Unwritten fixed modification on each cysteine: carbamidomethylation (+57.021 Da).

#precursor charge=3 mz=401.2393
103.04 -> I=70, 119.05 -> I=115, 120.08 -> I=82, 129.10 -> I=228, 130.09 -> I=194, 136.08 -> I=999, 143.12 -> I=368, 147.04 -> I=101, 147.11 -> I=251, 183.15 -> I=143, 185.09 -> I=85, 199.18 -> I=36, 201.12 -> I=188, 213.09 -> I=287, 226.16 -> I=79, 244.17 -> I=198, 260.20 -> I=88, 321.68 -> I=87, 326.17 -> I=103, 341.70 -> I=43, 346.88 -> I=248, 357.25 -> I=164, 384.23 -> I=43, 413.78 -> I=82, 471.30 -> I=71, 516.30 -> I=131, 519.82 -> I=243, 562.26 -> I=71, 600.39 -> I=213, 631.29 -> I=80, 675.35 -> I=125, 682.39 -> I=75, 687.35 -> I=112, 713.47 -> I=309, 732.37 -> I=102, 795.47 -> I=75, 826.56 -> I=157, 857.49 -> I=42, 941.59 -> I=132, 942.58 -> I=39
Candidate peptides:
#1 YPDIISRIPK | very strong
Formula: C56H92N14O15
Calculated monoisotopic mass: 1200.6867 Da
Backbone bonds with an ion: 8 of 9
Source protein: DNA ligase 1 (LIG1, P18858)
Location: 598-607
Residues the ladder does not order: S6-R7
Peak identities: imm Y at 136.08 | y6 at 713.47 | int PD at 213.09 | y1 at 147.11 | y9^3 at 346.88 | y9^2 at 519.82 | y1-18 at 129.10 | y5 at 600.39 | y2 at 244.17 | y1-17 at 130.09 | int IS at 201.12 | y3 at 357.25 | y7 at 826.56 | y8 at 941.59 | int PDI at 326.17 | int PD-28 at 185.09 | y7^2 at 413.78 | y2-18 at 226.16 | int PDIISR at 682.39 | y8^2 at 471.30

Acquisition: organism=Homo sapiens. Sample details: method: Q Exactive, LC-MS/MS. Peptides were generated by digestion with trypsin. Precursors were fragmented using HCD.